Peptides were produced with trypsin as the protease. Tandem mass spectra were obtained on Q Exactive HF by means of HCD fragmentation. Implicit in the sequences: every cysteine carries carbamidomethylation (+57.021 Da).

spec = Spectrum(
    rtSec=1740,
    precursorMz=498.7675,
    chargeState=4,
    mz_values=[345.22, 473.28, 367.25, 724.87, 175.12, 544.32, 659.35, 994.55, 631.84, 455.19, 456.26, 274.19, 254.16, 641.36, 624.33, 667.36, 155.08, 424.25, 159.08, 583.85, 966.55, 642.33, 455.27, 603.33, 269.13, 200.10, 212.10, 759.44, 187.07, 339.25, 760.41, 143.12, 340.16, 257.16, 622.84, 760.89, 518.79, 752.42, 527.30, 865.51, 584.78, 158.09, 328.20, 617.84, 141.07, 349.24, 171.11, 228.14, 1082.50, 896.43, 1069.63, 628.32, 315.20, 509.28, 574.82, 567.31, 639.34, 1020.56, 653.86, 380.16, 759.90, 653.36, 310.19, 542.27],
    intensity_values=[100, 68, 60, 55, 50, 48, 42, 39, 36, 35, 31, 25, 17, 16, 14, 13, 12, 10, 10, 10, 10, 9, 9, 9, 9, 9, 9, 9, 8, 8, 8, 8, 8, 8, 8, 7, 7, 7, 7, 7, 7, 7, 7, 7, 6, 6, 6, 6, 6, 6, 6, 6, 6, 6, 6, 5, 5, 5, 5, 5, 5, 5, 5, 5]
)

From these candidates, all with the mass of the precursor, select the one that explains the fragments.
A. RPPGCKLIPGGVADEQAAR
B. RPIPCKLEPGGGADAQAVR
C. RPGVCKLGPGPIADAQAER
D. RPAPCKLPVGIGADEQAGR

Choice B, RPIPCKLEPGGGADAQAVR. Matches among the b and y ions: 3 for A, 17 for B, 2 for C and 2 for D.

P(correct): 99%
Assignments: 175.12 y1; 274.19 y2; 345.22 y3; 473.28 y4; 544.32 y5; 659.35 y6; 254.16 b2; 367.25 b3; 624.33 b5; 752.42 b6; 865.51 b7; 994.55 b8; 574.82 b10++; 603.33 b11++; 631.84 b12++; 667.36 b13++; 724.87 b14++; 158.09 y1-NH3; 257.16 y2-NH3; 328.20 y3-NH3; 455.27 y4-H2O; 456.26 y4-NH3; 527.30 y5-NH3; 349.24 b3-H2O; 424.25 b7-H2O++; 622.84 b12-H2O++; 339.25 a3; 966.55 a8; 143.12 int AV-CO; 155.08 int PG; 159.08 int AD-CO; 171.11 int AV; 187.07 int AD; 200.10 int AQ; 212.10 int PGG; 269.13 int PGGG; 340.16 int PGGGA; 455.19 int PGGGAD